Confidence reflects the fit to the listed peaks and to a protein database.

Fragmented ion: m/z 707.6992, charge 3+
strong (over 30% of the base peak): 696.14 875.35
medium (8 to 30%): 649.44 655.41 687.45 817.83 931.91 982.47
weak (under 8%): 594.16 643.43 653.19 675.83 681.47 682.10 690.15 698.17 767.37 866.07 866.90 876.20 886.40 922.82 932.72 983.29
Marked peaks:
- 767.37: y13^2
- 875.35: y15^2
- 931.91: y16^2
- 982.47: y17^2
- 655.41: y17^3
- 817.83: y14^2 or b15^2
Candidate: GTTLDTDLTTEDLKELVEK, good
Mods: none; Elemental formula: C90H153N21O37; Calculated monoisotopic mass: 2120.0736 Da; Backbone bonds with an ion: 4 of 18; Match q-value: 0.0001; Order not fixed by the main ion series: G1-T2, D5-T6, D7-K19

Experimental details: The analysed material came from Selaginella moellendorffii. Experimental condition: run type: fraction series; material: green tissue; extract: native protein extract, size exclusion chromatography; fraction: SEC fraction 20. The protein sample was treated with trypsin for digestion. These spectra were measured on Orbitrap Fusion Lumos. Expect fragment mass errors of up to 0.5 m/z.